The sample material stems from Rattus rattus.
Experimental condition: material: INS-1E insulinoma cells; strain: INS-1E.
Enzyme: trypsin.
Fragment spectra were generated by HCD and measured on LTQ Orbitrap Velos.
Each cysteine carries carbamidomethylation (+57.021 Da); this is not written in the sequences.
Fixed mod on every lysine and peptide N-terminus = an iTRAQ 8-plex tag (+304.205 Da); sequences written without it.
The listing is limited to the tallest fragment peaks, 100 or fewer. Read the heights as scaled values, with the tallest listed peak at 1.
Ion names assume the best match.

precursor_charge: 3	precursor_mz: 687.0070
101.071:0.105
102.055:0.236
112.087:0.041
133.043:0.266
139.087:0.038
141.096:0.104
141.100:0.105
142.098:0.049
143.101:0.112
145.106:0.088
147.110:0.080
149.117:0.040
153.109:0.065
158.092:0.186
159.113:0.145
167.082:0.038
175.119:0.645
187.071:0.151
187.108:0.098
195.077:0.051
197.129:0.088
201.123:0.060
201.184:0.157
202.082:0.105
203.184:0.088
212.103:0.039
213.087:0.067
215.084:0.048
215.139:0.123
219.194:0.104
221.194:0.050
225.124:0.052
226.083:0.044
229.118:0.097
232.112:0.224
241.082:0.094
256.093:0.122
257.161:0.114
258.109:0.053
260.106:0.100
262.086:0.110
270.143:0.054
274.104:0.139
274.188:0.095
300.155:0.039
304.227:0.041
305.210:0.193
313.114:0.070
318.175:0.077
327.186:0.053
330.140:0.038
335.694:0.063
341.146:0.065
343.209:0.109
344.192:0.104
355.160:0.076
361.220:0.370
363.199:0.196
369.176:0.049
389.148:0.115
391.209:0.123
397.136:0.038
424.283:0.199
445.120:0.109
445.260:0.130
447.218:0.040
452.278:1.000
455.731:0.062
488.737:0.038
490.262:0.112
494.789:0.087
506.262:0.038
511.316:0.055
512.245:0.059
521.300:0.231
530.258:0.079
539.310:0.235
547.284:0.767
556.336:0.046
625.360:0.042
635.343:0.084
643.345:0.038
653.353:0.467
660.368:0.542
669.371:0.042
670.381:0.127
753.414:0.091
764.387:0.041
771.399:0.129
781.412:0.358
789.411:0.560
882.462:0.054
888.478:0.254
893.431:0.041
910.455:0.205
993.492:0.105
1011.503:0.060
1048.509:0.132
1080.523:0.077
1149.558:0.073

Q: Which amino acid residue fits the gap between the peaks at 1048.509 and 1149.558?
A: The difference is 101.049, which corresponds to threonine (T), residue mass 101.048.

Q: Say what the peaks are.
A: 175.119 (y1 +R), 274.188 (y2 +V), 361.220 (y3 +S), 490.262 (y4 +E), 547.284 (y5 +G), 660.368 (y6 +I), 789.411 (y7 +E), 888.478 (y8 +V), 1048.509 (y9 +C), 1149.558 (y10 +T), 452.278 (b1 +F), 539.310 (b2 +S), 653.353 (b3 +N), 781.412 (b4 +Q), 910.455 (b5 +E), 1011.503 (b6 +T), 158.092 (y1-NH3), 257.161 (y2-NH3), 343.209 (y3-H2O), 344.192 (y3-NH3), 530.258 (y5-NH3), 643.345 (y6-NH3), 771.399 (y7-H2O), 521.300 (b2-H2O), 635.343 (b3-H2O), 764.387 (b4-NH3), 893.431 (b5-NH3), 993.492 (b6-H2O), 424.283 (a1), 511.316 (a2), 625.360 (a3), 753.414 (a4), 882.462 (a5), 159.113 (int. SV-CO), 187.071 (int. GE), 187.108 (int. SV), 201.123 (int. VE-CO), 202.082 (int. SN), 229.118 (int. VE), 232.112 (int. CV-CO), 256.093 (int. GES-H2O), 258.109 (int. QE), 260.106 (int. CV), 262.086 (int. TC), 274.104 (int. GES), 300.155 (int. EIG), 330.140 (int. SNQ), 389.148 (int. CVE), 101.071 (imm. Q), 102.055 (imm. E), 112.087 (imm. R-NH3), 133.043 (imm. C(cam)), 305.210 (intact tag)

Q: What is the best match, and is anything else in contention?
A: FSNQETCVEIGESVR, 99%

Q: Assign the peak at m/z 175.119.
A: The signal at m/z 175.119 corresponds to y1, namely the last residue (R), charge 1+.

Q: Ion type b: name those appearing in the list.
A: b1, b2, b3, b4, b5 and b6.

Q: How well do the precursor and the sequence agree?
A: Since the calculated m/z is 687.0071, the error works out to -0.1 ppm.